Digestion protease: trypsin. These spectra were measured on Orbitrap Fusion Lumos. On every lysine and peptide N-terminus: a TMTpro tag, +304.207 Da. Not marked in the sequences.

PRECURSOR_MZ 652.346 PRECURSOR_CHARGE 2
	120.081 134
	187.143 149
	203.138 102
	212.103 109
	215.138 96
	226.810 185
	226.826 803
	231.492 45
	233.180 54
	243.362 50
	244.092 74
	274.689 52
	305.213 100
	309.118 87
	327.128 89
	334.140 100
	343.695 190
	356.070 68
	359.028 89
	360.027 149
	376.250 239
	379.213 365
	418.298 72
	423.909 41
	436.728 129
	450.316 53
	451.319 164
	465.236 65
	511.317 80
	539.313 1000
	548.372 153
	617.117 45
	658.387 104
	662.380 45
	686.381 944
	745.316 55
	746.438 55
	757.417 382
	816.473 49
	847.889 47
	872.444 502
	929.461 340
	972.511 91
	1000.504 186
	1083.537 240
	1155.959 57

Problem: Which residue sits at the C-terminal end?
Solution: The residue is alanine (A).

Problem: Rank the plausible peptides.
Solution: AYFADGATLA
Reliability: very high, 99%

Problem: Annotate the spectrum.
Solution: 120.081: immonium F, 187.143: internal TL-CO, 203.138: y(2), 215.138: internal TL, 244.092: internal ADG, 305.213: cleaved tag, 334.140: internal FAD, 376.250: b(1), 511.317: a(2), 539.313: b(2), 658.387: a(3), 686.381: b(3), 757.417: b(4), 872.444: b(5), 929.461: b(6), 972.511: a(7), 1000.504: b(7), 1083.537: b(8)-H2O

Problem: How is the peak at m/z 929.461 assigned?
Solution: The signal at m/z 929.461 is annotated b(6): the first 6 residues (AYFADG), charge 1+.

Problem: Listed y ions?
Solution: y2.